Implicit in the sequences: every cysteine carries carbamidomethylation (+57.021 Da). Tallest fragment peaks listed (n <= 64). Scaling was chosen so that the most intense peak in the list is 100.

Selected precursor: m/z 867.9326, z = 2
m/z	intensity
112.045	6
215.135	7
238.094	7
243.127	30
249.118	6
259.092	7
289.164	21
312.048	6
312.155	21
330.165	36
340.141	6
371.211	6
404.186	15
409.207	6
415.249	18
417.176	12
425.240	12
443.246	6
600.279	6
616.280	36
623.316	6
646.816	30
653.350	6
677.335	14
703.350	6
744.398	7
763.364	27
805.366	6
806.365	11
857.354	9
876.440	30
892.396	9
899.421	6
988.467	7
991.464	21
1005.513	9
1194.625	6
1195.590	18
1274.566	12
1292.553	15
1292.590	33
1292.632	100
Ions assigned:
* 289.164 = y2
* 312.155 = b3-H2O
* 330.165 = b3
* 404.186 = y3
* 425.240 = b4-H2O
* 443.246 = b4
* 616.280 = y5
* 646.816 = y11^2
* 677.335 = internal PGFDIF
* 703.350 = y12^2
* 744.398 = b7
* 876.440 = y7
* 991.464 = y8
* 1274.566 = y11-H2O
* 1292.590 = y11
Call: LESIPGFDIFPDDNR - 90%
PTMs: none
Theoretical neutral mass: 1733.8261 Da
Intensity explained: 46%
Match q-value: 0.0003
Residues the ladder does not order: L1-S3, P5-F7, I9-F10, P11-D12, N14-R15

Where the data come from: Taxon: Escherichia coli. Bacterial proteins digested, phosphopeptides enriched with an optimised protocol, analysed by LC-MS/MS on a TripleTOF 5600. Experimental condition: extract: phosphopeptide enrichment. Digested with trypsin. Data were collected on TripleTOF 5600.